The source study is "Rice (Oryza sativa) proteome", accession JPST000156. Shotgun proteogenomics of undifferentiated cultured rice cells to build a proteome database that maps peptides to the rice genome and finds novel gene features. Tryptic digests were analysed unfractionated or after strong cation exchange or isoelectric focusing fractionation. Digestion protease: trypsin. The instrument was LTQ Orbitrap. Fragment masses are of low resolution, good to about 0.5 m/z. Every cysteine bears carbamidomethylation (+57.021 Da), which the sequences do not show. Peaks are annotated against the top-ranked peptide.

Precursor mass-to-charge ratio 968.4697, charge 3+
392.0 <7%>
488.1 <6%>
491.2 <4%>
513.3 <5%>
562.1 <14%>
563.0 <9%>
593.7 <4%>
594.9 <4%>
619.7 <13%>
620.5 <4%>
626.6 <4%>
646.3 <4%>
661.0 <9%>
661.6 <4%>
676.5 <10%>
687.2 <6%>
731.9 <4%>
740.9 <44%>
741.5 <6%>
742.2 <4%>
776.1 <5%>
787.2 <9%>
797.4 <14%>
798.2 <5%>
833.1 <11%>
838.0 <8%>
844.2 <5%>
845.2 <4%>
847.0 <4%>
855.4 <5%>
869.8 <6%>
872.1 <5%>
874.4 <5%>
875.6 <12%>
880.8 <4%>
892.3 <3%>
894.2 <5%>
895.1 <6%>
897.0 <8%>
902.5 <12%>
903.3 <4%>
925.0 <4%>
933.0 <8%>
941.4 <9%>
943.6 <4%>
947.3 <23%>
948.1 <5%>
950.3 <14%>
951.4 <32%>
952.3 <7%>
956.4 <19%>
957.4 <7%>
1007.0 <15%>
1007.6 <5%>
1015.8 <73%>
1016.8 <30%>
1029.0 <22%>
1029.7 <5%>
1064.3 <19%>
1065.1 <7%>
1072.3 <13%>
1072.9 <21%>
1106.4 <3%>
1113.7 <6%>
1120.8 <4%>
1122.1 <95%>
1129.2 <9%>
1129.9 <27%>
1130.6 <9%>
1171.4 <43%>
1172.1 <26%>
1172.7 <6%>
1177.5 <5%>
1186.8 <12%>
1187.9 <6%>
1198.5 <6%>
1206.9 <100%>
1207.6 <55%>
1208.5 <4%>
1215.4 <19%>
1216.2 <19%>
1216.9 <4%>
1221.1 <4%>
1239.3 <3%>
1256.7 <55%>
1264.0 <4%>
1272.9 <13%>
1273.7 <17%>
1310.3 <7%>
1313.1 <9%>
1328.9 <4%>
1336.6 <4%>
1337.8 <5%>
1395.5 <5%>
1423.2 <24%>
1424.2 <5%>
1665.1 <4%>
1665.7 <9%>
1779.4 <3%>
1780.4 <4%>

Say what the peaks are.
491.2 b4, 513.3 y4, 562.1 b5, 619.7 y11^2+, 676.5 y12^2+, 740.9 y13^2+, 797.4 y14^2+, 833.1 y15^2+, 897.0 y16^2+, 947.3 y17^2+, 1029.0 y18^2+, 1064.3 y19^2+, 1122.1 y20^2+, 1130.6 b21-H2O^2+, 1171.4 y21^2+, 1206.9 y22^2+, 1256.7 y23^2+, 1313.1 y24^2+, 1665.7 b15

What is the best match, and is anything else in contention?
DYLVAVDAYTQAIELNPNDATLHSNR - very strong, 99%

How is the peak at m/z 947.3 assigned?
m/z 947.3, ion y17^2+, the last 17 residues (TQAIELNPNDATLHSNR), charge 2+.

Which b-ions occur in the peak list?
b4, b5 and b15.

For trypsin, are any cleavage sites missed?
No.

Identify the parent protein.
Serine/threonine-protein kinase BSK1-like TPR repeats domain-containing protein (OsJ_16792, B9FLZ8), residues 279 to 304 (other genes whose proteins hold it: 1).